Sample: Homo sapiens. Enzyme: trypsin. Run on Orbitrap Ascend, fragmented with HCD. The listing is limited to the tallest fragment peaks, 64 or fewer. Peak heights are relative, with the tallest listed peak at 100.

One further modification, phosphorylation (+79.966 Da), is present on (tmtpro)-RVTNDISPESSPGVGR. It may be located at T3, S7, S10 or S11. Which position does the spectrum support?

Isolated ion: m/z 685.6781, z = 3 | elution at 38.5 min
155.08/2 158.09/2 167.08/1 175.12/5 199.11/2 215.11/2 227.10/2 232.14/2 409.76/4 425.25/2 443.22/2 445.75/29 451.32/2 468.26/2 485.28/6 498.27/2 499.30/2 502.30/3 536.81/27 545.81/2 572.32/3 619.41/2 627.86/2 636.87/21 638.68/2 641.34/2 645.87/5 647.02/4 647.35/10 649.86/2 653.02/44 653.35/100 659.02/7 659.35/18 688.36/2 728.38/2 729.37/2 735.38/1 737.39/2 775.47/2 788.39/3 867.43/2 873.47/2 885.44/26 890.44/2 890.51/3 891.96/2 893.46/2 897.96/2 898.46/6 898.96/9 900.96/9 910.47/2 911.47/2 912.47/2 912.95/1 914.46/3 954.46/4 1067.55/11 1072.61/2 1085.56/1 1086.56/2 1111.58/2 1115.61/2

The peptide is (tmtpro)-RVTNDIS(ph)PESSPGVGR; the site is S7. The modification must be on S7, not on S10, to fit y7 at 659.35, y8 at 788.39 and y9 at 885.44. Placement on S7 fits b5^2 at 445.75, b6^2 at 502.30 and b5 at 890.51; placement on T3 does not. Compatible with y6 at 572.32, y7 at 659.35 and y9 at 885.44: S7. Not compatible: S11.

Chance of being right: 99%
Peak labels: 653.35 [precursor-98^3 isotope], 653.02 [precursor-98^3], 445.75 [b5^2], 536.81 [b7-98^2], 885.44 [y9], 659.35 [y7], 1067.55 [y11-98], 485.28 [y5], 175.12 [y1], 954.46 [y10-98], 502.30 [b6^2], 572.32 [y6], 890.51 [b5], 788.39 [y8], 649.86 [b9-98^2], 155.08 [internal PG], 468.26 [y5-17], 1072.61 [b7-98], 215.11 [y2-17], 775.47 [b4], 232.14 [y2], 158.09 [y1-17], 443.22 [y9^2], 867.43 [y9-18], 199.11 [internal PE-28], 873.47 [b5-17], 227.10 [internal PE]